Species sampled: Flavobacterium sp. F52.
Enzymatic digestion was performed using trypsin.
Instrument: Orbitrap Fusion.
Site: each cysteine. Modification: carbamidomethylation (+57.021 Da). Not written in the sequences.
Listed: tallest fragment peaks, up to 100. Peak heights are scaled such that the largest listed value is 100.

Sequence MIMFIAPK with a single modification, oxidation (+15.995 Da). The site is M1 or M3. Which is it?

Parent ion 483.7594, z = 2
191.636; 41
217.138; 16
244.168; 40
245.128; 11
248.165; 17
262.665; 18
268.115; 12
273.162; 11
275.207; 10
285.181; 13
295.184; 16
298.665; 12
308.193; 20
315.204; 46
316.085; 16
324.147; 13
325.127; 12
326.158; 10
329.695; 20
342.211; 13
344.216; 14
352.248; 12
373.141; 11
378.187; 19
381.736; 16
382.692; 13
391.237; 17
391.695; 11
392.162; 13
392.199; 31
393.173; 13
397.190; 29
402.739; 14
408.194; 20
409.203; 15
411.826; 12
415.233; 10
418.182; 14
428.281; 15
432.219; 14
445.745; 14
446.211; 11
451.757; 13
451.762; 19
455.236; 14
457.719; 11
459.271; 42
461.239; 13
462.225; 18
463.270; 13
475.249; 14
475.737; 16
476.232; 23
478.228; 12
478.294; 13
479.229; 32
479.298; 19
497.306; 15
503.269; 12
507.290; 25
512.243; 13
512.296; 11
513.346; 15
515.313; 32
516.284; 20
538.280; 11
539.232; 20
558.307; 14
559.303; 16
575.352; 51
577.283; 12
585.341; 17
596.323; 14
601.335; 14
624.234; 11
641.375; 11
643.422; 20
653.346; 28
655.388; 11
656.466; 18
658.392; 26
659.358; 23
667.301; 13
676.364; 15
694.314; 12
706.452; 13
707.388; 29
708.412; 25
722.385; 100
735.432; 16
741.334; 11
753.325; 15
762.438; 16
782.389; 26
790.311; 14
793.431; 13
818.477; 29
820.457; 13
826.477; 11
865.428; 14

The modification lies on M3, hence MIM(+15.99)FIAPK. Placement on M3 fits b2+ at 245.128 and y6+ at 722.385; placement on M1 does not.

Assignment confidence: 99%
Explained peaks: [(244.168, "y2+"), (315.204, "y3+"), (428.281, "y4+"), (575.352, "y5+"), (722.385, "y6+"), (245.128, "b2+"), (392.162, "b3+"), (539.232, "b4+"), (658.392, "y6-CH4SO+"), (659.358, "b6-CH4SO+"), (217.138, "a2+"), (451.757, "parent-CH4SO++"), (475.249, "parent-NH3++")]